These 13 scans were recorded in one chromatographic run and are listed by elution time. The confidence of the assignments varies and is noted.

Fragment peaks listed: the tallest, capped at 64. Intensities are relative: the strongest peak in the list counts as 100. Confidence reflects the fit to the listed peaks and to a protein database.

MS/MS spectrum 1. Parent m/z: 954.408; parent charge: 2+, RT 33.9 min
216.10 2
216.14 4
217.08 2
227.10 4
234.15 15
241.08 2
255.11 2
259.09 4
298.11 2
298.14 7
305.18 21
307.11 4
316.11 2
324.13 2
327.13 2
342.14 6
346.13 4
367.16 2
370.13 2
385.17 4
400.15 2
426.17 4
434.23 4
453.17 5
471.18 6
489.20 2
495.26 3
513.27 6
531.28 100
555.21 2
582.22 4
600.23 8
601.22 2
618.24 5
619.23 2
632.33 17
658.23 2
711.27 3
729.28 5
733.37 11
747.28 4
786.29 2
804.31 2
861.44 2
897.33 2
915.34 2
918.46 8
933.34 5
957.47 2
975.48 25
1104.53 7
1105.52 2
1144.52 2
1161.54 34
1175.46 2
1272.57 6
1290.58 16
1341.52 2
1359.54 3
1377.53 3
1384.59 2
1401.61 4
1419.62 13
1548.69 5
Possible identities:
1. AGSGSEEEGEGGQTTPEASK [firm, 99%]
Organism: Ruegeria pomeroyi | Residues whose order the peaks leave open: A1-S3, G4-S5, S19-K20
Peak annotations: b_3 216.10, y_2-H2O 216.14, internal-SE 217.08, internal-PE 227.10, y_2 234.15, internal-EE-H2O 241.08, b_4-H2O 255.11, internal-EE 259.09, internal-PEA 298.14, y_3 305.18, internal-EEG 316.11, b_5-H2O 342.14, internal-SEE 346.13, internal-PEAS 385.17, y_4 434.23, b_6-H2O 471.18, b_6 489.20, y_5-H2O 513.27, y_5 531.28, b_7-H2O 600.23, b_7 618.24, y_6 632.33, b_8-H2O 729.28, y_7 733.37, b_8 747.28, b_9-H2O 786.29, b_9 804.31, y_8 861.44, b_10-H2O 915.34, y_9 918.46, b_10 933.34, y_10-H2O 957.47, y_10 975.48, y_11 1104.53, y_12-NH3 1144.52, y_12 1161.54, b_13 1175.46, y_13-H2O 1272.57, y_13 1290.58, b_15-H2O 1359.54, b_15 1377.53, y_14-H2O 1401.61, y_14 1419.62, y_15 1548.69

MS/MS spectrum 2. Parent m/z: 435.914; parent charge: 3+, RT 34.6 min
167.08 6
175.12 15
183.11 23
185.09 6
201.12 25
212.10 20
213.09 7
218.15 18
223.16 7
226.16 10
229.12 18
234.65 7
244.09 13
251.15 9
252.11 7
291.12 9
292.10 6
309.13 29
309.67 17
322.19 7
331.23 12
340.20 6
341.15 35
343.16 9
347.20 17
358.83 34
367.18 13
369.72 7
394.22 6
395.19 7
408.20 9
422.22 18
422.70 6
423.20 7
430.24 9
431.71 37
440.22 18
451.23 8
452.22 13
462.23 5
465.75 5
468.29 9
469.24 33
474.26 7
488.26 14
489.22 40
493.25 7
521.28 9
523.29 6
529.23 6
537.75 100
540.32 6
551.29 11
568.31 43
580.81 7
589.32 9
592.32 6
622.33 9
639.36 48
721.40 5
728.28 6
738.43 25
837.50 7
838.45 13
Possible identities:
1. KPNEVVGNHIAK [firm, 99%]
Organism: Ruegeria pomeroyi | Residues whose order the peaks leave open: G7-N8, A11-K12
Peak annotations: y_2-NH3 201.12, y_2 218.15, b_2 226.16, y_4^2 234.65, internal-GNH 309.13, b_3-H2O 322.19, y_3 331.23, b_3 340.20, internal-PNE 341.15, internal-NEV 343.16, y_7^2 369.72, internal-VGNH 408.20, internal-GNHI 422.22, parent-NH3^3 430.24, internal-PNEV 440.22, b_4-H2O 451.23, b_4-NH3 452.22, y_4 468.29, b_4 469.24, b_9^2 488.26, a_5 540.32, b_5-NH3 551.29, b_5 568.31, y_11-NH3^2 580.81, y_11^2 589.32, y_6-NH3 622.33, y_6 639.36, y_7-NH3 721.40, y_7 738.43, y_8 837.50, b_8 838.45

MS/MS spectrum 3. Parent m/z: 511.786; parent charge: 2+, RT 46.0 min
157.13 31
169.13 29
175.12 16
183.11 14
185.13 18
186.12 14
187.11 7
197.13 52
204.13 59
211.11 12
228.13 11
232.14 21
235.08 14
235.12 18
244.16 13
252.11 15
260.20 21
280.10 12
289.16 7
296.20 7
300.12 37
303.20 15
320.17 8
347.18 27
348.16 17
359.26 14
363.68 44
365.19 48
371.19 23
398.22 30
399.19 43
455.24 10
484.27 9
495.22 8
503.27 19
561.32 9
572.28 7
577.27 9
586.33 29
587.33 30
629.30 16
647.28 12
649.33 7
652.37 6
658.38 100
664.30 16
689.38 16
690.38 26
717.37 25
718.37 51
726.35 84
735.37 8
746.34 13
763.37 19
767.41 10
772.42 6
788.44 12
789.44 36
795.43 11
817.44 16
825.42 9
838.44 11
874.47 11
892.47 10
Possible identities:
1. LNHPSDVLK [firm, 99%]
Organism: Ruegeria pomeroyi | Residues whose order the peaks leave open: S5-D6, L8-K9
Peak annotations: b_2-NH3 211.11, b_2 228.13, y_2 260.20, internal-PSD 300.12, b_3-H2O 347.18, b_3-NH3 348.16, y_3 359.26, b_3 365.19, y_7^2 398.22, internal-PSDV 399.19, y_8^2 455.24, parent-NH3^2 503.27, y_5 561.32, b_6-NH3 647.28, y_6 658.38, b_6 664.30, a_7 735.37, b_7-NH3 746.34, b_7 763.37, y_7 795.43
Probable co-eluting peptide: ALADGHTLPK/2 at m/z 511.79, with b_2 185.13, y_2 244.16, b_4 371.19, y_6 652.37, y_7 767.41, y_8 838.44

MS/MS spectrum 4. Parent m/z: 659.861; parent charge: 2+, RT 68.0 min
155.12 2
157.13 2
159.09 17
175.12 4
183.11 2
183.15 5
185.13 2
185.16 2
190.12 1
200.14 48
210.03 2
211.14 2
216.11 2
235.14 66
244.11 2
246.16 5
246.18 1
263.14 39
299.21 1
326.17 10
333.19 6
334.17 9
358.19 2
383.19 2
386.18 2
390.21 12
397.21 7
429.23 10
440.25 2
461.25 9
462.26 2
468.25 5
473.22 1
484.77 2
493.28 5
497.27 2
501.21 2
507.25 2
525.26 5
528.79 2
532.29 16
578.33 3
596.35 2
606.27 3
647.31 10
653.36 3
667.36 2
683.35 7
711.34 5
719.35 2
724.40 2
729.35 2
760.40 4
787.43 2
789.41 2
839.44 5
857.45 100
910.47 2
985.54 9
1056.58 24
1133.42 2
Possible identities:
1. YVAKPIDAAGWK [firm, 99%]
Organism: Ruegeria pomeroyi | Residues whose order the peaks leave open: W11-K12
Peak annotations: imm W 159.09, internal-PI-CO 183.15, internal-AK 200.14, internal-PI 211.14, internal-GW-CO 216.11, a_2 235.14, internal-GW 244.11, b_2 263.14, internal-VAK 299.21, internal-PID 326.17, y_2 333.19, b_3 334.17, internal-AAGW 386.18, y_3 390.21, internal-PIDA 397.21, y_8^2 429.23, y_4 461.25, internal-PIDAA 468.25, b_10-H2O^2 484.77, y_9^2 493.28, y_10^2 528.79, y_5 532.29, y_11^2 578.33, y_6 647.31, y_7 760.40, b_7 787.43, y_8-H2O 839.44, y_8 857.45, y_9 985.54, y_10 1056.58

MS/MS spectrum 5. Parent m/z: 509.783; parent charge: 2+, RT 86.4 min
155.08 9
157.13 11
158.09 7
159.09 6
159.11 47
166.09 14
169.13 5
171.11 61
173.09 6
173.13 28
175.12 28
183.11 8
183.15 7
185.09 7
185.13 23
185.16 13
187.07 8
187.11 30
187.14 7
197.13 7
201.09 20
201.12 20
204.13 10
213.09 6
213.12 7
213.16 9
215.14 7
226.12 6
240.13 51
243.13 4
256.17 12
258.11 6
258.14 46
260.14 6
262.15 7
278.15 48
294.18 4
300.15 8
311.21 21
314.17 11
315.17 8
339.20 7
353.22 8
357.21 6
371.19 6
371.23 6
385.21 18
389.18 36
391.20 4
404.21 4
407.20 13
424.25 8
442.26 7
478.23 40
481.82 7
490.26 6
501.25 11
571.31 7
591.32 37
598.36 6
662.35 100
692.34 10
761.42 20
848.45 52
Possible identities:
1. GLSVALAEMK [firm, 99%]
Organism: Ruegeria pomeroyi | Residues whose order the peaks leave open: G1-L2, M9-K10
Peak annotations: internal-AL-CO 157.13, internal-SV-CO 159.11, b_2 171.11, internal-AE-CO 173.09, internal-LS-CO 173.13, internal-LS-H2O 183.11, internal-AL 185.13, internal-SV 187.11, internal-AE 201.09, internal-LS 201.12, b_3-H2O 240.13, internal-ALA 256.17, b_3 258.14, y_2-H2O 260.14, y_2 278.15, internal-LAE 314.17, b_4-H2O 339.20, b_4 357.21, internal-LSVA 371.23, internal-ALAE 385.21, y_3-H2O 389.18, y_3 407.20, y_4 478.23, y_5 591.32, y_6 662.35, y_7 761.42, y_8 848.45

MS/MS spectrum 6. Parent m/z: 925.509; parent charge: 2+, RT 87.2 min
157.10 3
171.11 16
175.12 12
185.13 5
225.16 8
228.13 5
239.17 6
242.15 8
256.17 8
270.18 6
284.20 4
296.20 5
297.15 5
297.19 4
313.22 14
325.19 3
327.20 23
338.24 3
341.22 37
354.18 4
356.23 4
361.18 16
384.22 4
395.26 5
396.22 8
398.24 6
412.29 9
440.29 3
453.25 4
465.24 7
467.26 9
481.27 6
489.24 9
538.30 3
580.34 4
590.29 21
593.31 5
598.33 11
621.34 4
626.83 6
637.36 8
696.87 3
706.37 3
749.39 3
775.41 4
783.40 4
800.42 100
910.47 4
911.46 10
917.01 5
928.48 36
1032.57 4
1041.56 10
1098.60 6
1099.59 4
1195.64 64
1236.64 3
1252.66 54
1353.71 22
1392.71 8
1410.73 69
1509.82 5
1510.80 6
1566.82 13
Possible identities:
1. VAIGVGTGPGLQPITQGER [firm, 99%]
Organism: Ruegeria pomeroyi | Residues whose order the peaks leave open: V1-A2, P13-I14, G17-E18
Peak annotations: internal-GV 157.10, b_2 171.11, y_1 175.12, internal-AI 185.13, internal-LQ 242.15, internal-IGV 270.18, b_3 284.20, a_4 313.22, internal-GPGL 325.19, internal-IGVG 327.20, b_4 341.22, y_3 361.18, internal-PGLQ 396.22, a_5 412.29, b_5 440.29, y_4 489.24, b_7-H2O 580.34, y_5 590.29, y_11^2 598.33, y_12^2 626.83, b_8-H2O 637.36, y_14-H2O^2 696.87, y_7-NH3 783.40, y_7 800.42, y_8-H2O 910.47, y_8-NH3 911.46, y_8 928.48, b_12-H2O 1032.57, y_9 1041.56, y_10 1098.60, y_11 1195.64, y_12 1252.66, y_13 1353.71, y_14-H2O 1392.71, y_14 1410.73, y_16 1566.82

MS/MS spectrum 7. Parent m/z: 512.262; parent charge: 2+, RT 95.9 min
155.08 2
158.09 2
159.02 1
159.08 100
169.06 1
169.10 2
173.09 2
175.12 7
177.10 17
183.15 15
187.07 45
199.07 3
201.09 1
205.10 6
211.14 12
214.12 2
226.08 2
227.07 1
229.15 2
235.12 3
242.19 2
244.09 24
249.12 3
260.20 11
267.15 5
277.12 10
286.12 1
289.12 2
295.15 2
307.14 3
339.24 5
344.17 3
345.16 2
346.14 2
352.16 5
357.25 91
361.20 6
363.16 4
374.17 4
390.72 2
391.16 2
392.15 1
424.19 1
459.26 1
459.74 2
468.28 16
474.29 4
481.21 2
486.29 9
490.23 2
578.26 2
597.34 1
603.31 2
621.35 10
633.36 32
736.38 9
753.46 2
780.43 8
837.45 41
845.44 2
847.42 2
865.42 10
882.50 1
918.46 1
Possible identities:
1. DAGFFEPLK [firm, 99%]
Organism: Ruegeria pomeroyi | Residues whose order the peaks leave open: D1-A2, L8-K9
Peak annotations: a_2 159.08, b_2-H2O 169.06, internal-GF-CO 177.10, internal-PL-CO 183.15, b_2 187.07, internal-GF 205.10, internal-PL 211.14, b_3-H2O 226.08, y_2-H2O 242.19, b_3 244.09, internal-FE-CO 249.12, y_2 260.20, internal-FF-CO 267.15, internal-FE 277.12, internal-FF 295.15, y_3-H2O 339.24, internal-GFF 352.16, y_3 357.25, a_4 363.16, internal-FEP 374.17, y_6^2 390.72, b_4 391.16, internal-FFE 424.19, y_4-H2O 468.28, internal-GFFE 481.21, y_4 486.29, y_5 633.36, y_6 780.43, y_7 837.45

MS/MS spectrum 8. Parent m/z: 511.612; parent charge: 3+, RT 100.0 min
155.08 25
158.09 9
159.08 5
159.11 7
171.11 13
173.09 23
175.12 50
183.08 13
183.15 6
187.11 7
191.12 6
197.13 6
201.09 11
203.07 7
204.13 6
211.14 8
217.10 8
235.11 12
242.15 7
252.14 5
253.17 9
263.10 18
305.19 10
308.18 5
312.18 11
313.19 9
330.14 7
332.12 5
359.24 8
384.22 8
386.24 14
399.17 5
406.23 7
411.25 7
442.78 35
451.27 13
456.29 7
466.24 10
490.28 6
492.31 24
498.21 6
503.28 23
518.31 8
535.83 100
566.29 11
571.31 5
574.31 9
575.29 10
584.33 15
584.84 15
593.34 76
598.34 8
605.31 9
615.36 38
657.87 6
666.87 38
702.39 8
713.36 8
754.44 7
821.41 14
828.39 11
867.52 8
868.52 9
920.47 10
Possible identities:
1. EAFDSVIRPPVFR [firm, 99%]
Organism: Ruegeria pomeroyi | Residues whose order the peaks leave open: P10-F12
Peak annotations: y_1-NH3 158.09, internal-SV-CO 159.11, a_2 173.09, y_1 175.12, b_2-H2O 183.08, internal-SV 187.11, internal-PV 197.13, b_2 201.09, internal-DS 203.07, internal-FD-CO 235.11, internal-FD 263.10, y_5^2 308.18, b_3-H2O 330.14, y_6^2 386.24, y_7^2 442.78, internal-SVIR 456.29, y_8^2 492.31, y_4 518.31, y_9^2 535.83, y_10-H2O^2 584.33, y_10-H2O^2 iso1 584.84, y_10^2 593.34, y_5-NH3 598.34, y_5 615.36, y_11-H2O^2 657.87, y_11^2 666.87, y_12^2 702.39, y_6-NH3 754.44, y_7-NH3 867.52

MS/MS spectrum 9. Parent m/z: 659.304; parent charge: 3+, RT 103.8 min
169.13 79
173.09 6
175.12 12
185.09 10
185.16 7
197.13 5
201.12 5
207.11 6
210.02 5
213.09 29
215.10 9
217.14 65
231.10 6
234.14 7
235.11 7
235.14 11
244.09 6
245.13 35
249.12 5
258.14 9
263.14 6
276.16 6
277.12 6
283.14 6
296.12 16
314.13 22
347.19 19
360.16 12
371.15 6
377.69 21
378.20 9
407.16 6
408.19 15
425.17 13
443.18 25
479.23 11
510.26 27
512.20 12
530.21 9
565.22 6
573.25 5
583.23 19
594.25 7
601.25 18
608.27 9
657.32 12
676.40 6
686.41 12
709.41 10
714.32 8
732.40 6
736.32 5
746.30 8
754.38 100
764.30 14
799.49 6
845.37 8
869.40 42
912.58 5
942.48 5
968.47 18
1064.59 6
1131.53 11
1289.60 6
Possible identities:
1. LMPDTESAYVDPFYAEK [firm, 99%]
Organism: Ruegeria pomeroyi | Residues whose order the peaks leave open: L1-M2, P3-E6, S7-A8, E16-K17
Peak annotations: internal-PD-CO 185.09, internal-AY-CO 207.11, internal-PD 213.09, internal-VD 215.10, a_2 217.14, internal-TE 231.10, internal-AY 235.11, internal-YV-CO 235.14, b_2 245.13, y_2-H2O 258.14, internal-YV 263.14, y_2 276.16, internal-PDT-H2O 296.12, internal-PDT 314.13, y_3 347.19, internal-DPF 360.16, y_6^2 377.69, internal-PFY 408.19, internal-PDTE 443.18, internal-PFYA 479.23, y_4 510.26, internal-PDTES 530.21, internal-PDTESA 601.25, internal-PFYAE 608.27, y_5 657.32, y_6 754.38, b_8 845.37, y_7 869.40, y_8 968.47, y_9 1131.53, y_11 1289.60

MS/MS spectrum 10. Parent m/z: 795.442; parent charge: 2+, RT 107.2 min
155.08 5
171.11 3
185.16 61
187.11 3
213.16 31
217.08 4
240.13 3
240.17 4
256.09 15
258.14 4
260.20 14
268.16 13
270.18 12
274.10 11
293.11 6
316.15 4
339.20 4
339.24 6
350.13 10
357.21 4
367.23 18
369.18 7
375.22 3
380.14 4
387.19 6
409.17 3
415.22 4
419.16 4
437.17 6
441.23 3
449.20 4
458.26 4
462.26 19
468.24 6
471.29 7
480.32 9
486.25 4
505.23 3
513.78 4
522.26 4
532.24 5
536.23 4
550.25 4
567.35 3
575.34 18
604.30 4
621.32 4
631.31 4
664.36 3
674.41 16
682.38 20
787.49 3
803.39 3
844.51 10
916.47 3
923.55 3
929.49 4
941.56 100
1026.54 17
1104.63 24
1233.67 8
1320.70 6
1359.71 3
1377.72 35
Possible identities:
1. VLGSEYPGIVISDIK [firm, 99%]
Organism: Ruegeria pomeroyi | Residues whose order the peaks leave open: V1-L2, I14-K15
Peak annotations: internal-PG 155.08, internal-LG 171.11, a_2 185.16, b_2 213.16, internal-SE 217.08, internal-LGS-H2O 240.13, internal-GSE-H2O 256.09, internal-LGS 258.14, y_2 260.20, internal-PGI 268.16, b_3 270.18, internal-GSE 274.10, internal-EY 293.11, internal-ISD 316.15, b_4-H2O 339.20, b_4 357.21, internal-PGIV 367.23, y_3 375.22, internal-SEY 380.14, internal-LGSE 387.19, internal-VISD 415.22, internal-GSEY 437.17, a_5 458.26, y_4 462.26, b_5-H2O 468.24, y_9^2 471.29, internal-PGIVI 480.32, b_5 486.25, internal-PGIVIS 567.35, y_5 575.34, b_6-H2O 631.31, y_6 674.41, y_7 787.49, b_8 803.39, y_8 844.51, b_9 916.47, y_9-H2O 923.55, y_9 941.56, y_10 1104.63, y_11 1233.67, y_12 1320.70, y_13-H2O 1359.71, y_13 1377.72

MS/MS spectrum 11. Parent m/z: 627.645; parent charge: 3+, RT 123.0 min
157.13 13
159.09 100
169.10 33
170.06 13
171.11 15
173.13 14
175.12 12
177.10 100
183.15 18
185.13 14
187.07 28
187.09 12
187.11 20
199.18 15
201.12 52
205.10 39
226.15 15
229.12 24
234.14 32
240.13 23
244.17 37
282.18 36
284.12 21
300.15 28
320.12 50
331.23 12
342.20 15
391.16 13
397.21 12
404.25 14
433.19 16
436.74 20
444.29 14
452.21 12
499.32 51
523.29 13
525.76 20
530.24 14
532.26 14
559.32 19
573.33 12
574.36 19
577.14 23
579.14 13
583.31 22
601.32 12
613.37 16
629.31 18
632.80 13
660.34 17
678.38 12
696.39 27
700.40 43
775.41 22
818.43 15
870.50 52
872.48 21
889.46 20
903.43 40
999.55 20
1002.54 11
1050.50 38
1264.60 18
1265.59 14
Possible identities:
1. GFDALIDVFGADHGGYVK [good, 90%]
Organism: Ruegeria pomeroyi | Residues whose order the peaks leave open: G1-F2, D7-V8, G10-D12, G14-K18
Peak annotations: a_2 177.10, b_2-H2O 187.09, b_2 205.10, internal-DAL 300.15, b_3 320.12, internal-LID 342.20, b_4 391.16, y_9^2 452.21, y_5 523.29, y_10^2 525.76, y_12^2 632.80, y_6 660.34, y_9 903.43, y_10 1050.50, y_12 1264.60
Probable co-eluting peptide: LSVDPALWEGLSNPAALK/3 at m/z 627.68, with b_2 201.12, y_3 331.23, y_5 499.32, b_6 583.31, y_6 613.37, b_7 696.39, y_7 700.40, y_9 870.50, y_10 999.55

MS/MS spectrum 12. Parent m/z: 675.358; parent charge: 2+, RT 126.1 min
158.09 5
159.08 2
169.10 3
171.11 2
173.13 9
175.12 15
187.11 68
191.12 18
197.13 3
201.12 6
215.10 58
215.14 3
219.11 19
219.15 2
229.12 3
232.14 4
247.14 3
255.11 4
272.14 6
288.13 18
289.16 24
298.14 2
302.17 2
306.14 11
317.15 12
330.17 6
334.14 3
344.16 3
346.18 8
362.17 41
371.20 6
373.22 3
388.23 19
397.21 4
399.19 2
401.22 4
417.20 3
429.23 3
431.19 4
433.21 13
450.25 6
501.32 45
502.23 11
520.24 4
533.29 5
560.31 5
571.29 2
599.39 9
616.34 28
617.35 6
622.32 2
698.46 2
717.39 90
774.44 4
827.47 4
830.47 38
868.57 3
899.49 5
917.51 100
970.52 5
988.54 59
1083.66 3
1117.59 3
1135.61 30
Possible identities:
1. DVFASITDIVGGR [firm, 99%]
Organism: Ruegeria pomeroyi | Residues whose order the peaks leave open: D1-V2
Peak annotations: y_1-NH3 158.09, internal-AS 159.08, internal-SI-CO 173.13, y_1 175.12, a_2 187.11, internal-FA-CO 191.12, internal-IT-H2O 197.13, internal-SI 201.12, b_2 215.10, internal-IT 215.14, internal-FA 219.11, internal-VF-CO 219.15, internal-DI 229.12, y_2 232.14, internal-VF 247.14, y_3-NH3 272.14, internal-FAS-H2O 288.13, y_3 289.16, internal-SIT 302.17, internal-FAS 306.14, internal-ITD 330.17, b_3-H2O 344.16, b_3 362.17, y_4-NH3 371.20, y_4 388.23, internal-SITD 417.20, internal-TDIV 429.23, b_4 433.21, y_9-H2O^2 450.25, y_5 501.32, b_5-H2O 502.23, b_5 520.24, y_6 616.34, y_7 717.39, y_8 830.47, y_9-H2O 899.49, y_9 917.51, y_10-H2O 970.52, y_10 988.54, y_11 1135.61

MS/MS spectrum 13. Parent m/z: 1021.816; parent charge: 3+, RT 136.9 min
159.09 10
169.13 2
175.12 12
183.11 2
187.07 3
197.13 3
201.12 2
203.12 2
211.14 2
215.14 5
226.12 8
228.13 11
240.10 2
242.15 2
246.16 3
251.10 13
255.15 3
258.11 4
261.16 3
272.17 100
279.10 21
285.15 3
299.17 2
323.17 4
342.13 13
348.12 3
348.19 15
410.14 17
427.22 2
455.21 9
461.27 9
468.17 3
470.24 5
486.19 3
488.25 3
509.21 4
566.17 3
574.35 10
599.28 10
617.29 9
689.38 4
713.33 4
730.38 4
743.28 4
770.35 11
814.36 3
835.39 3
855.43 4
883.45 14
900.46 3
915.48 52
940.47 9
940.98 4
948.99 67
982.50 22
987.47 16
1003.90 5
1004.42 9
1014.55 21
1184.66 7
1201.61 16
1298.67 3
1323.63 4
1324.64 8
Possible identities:
1. LNITDMFWPNGTDGEAVTIEQIETDPR as its M+1 isotope [fair, 70%]
2. LNITDM(ox)FWPNGTNGEAVSIEQIETDPR [speculative, 20%]
More than one peptide fits the precursor and some of the fragments.
Peak annotations, taking the likeliest candidate: imm W 159.09, y_1 175.12, b_2 228.13, internal-GEA-H2O 240.10, y_2-NH3 255.15, internal-GEA 258.11, y_2 272.17, internal-TDM 348.12, y_4-H2O 470.24, y_5-H2O 599.28, y_5 617.29, y_6 730.38, y_8 987.47, y_10 1201.61

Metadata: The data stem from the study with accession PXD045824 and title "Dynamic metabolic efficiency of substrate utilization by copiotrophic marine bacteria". Species listed for the study: Alteromonas macleodii and Ruegeria pomeroyi DSS-3. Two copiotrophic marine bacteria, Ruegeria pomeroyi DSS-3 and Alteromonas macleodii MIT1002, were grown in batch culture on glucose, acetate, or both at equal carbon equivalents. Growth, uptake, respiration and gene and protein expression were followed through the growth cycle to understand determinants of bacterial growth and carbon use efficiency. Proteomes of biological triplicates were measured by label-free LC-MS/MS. Experimental condition: strain: DSS-3; material: cells; medium: acetate. The digest was prepared with trypsin. Instrument for these spectra: Orbitrap Fusion.